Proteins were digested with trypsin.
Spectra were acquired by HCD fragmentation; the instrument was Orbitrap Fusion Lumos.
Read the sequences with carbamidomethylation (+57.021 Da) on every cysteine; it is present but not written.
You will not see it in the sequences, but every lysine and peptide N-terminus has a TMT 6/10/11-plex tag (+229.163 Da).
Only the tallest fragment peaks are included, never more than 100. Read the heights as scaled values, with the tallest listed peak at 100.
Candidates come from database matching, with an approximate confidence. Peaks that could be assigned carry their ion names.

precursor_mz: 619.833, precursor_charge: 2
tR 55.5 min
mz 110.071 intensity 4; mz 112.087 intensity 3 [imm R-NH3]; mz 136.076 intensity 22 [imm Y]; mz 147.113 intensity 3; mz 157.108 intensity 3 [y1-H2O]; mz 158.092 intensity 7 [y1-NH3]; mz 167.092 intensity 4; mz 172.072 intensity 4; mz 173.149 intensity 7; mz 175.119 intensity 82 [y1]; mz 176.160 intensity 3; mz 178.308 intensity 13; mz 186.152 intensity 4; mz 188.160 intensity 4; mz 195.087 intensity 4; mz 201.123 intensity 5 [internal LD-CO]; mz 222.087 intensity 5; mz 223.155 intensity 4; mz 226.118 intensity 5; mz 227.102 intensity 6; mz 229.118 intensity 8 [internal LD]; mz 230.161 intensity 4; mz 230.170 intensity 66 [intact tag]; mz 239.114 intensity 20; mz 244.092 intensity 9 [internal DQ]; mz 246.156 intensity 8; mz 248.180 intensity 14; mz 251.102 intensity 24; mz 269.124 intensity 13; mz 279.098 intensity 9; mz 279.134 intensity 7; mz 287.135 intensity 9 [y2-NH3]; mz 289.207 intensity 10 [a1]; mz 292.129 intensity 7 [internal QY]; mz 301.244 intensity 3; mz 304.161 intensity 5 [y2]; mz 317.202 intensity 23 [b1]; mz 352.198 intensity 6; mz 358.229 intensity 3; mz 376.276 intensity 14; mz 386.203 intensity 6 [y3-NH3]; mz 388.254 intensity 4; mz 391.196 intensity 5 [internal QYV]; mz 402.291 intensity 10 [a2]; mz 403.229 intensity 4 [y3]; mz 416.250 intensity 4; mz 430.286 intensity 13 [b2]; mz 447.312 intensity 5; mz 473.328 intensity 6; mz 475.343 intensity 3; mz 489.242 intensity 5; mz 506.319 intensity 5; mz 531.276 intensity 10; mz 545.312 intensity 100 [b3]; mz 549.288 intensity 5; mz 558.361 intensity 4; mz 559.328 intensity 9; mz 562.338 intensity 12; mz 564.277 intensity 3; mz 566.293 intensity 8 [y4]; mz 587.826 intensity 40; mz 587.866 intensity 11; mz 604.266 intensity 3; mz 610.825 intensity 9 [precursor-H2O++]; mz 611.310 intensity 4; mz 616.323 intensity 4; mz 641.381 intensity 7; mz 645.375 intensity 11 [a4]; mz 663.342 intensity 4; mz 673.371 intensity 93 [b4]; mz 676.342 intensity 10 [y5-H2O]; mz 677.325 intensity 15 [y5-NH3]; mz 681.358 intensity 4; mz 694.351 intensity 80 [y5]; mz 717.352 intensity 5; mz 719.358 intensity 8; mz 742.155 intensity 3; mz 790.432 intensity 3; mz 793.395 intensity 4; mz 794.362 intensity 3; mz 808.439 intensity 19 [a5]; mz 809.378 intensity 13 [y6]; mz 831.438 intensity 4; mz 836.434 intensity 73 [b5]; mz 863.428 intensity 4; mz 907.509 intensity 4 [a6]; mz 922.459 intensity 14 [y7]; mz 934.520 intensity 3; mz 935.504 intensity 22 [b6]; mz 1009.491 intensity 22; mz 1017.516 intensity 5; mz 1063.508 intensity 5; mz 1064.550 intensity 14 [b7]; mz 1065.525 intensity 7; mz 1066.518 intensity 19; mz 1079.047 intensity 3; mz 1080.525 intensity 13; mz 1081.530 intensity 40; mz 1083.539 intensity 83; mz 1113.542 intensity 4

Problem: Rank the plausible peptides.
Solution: SLDQYVER
Chance of being right: 99%